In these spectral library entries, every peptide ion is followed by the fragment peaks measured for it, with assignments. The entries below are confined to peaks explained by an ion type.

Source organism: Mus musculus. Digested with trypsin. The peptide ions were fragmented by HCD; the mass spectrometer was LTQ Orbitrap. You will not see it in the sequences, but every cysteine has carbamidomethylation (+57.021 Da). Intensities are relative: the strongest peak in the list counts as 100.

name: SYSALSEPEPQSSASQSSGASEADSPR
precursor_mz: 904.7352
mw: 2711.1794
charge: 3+
masses: [136.075, 175.119, 199.072, 216.097, 217.082, 223.108, 226.119, 227.103, 251.102, 255.145, 313.151, 320.124, 338.133, 359.204, 391.161, 474.232, 504.245, 545.270, 761.345, 832.381, 889.400, 958.424, 976.430, 1045.452, 1063.462, 1278.558, 1523.658]
heights: [31, 30, 8, 10, 10, 61, 63, 31, 34, 14, 42, 60, 11, 97, 42, 14, 9, 44, 54, 15, 78, 10, 53, 12, 100, 29, 11]
assignment: ["Imm-Y", "y1", "int. SE-18", "int. QS", "int. SE", "a2", "int. PQ", "int. EP", "b2", "y2-17", "int. PQS", "b3-18", "b3", "y3", "b4-18", "y4", "b5-18", "y5", "y7", "y8", "y9", "y10-18", "y10", "y11-18", "y11", "y13", "y16"]
How sure: 99%

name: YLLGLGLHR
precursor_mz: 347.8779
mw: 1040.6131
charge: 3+
masses: [110.071, 136.076, 143.118, 156.593, 158.092, 171.113, 175.119, 199.180, 227.175, 228.133, 241.645, 249.160, 277.155, 284.197, 295.151, 298.187, 308.171, 312.178, 326.698, 425.262, 465.257, 482.283, 595.367, 635.362, 652.388, 765.471]
heights: [8, 100, 15, 2, 3, 6, 23, 11, 2, 3, 3, 21, 2, 2, 8, 2, 4, 9, 1, 3, 4, 32, 7, 4, 36, 4]
assignment: ["Imm-H", "Imm-Y", "int. LG-28", "y2(2+)", "y1-17", "int. LG", "y1", "int. LL-28", "int. LL", "int. GLG", "y4(2+)", "a2", "b2", "int. LLG", "y2-17", "y5(2+)", "int. GLH", "y2", "y6(2+)", "y3", "y4-17", "y4", "y5", "y6-17", "y6", "y7"]
How sure: 99%

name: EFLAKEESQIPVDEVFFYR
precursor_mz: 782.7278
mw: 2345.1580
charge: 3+
masses: [120.081, 136.076, 158.092, 169.133, 175.119, 197.128, 198.086, 200.139, 216.098, 242.149, 245.077, 249.123, 259.093, 259.107, 277.118, 311.141, 312.155, 321.156, 329.182, 338.183, 344.145, 372.192, 376.185, 390.202, 441.198, 442.265, 443.228, 458.227, 468.223, 485.250, 491.214, 540.266, 586.294, 615.296, 632.316, 700.368, 718.377, 731.384, 829.410, 842.419, 847.419, 860.429, 934.453, 958.432, 975.455, 1044.493, 1062.510, 1074.523, 1171.577]
heights: [21, 37, 2, 35, 15, 10, 2, 6, 6, 2, 3, 19, 2, 3, 15, 3, 15, 7, 2, 5, 8, 14, 2, 6, 16, 3, 6, 3, 2, 10, 2, 7, 3, 3, 17, 7, 3, 15, 8, 2, 3, 26, 2, 2, 51, 9, 9, 25, 100]
assignment: ["Imm-F", "Imm-Y", "y1-17", "int. PV-28", "y1", "int. PV", "int. SQ-18", "int. AK", "int. SQ", "int. QI", "int. DE", "a2", "int. EE", "b2-18", "b2", "int. FY", "int. PVD", "y2-17", "int. AKE", "y2", "int. VDE", "b3-18", "int. EVF", "b3", "int. PVDE", "int. LAKE", "b4-18", "int. AKEE", "y3-17", "y3", "int. DEVF", "int. PVDEV", "y9(2+)", "y4-17", "y4", "b6-18", "b6", "y5", "b7-18", "y6-18", "b7", "y6", "b8", "y7-17", "y7", "b9-18", "b9", "y8", "y9"]
How sure: 99%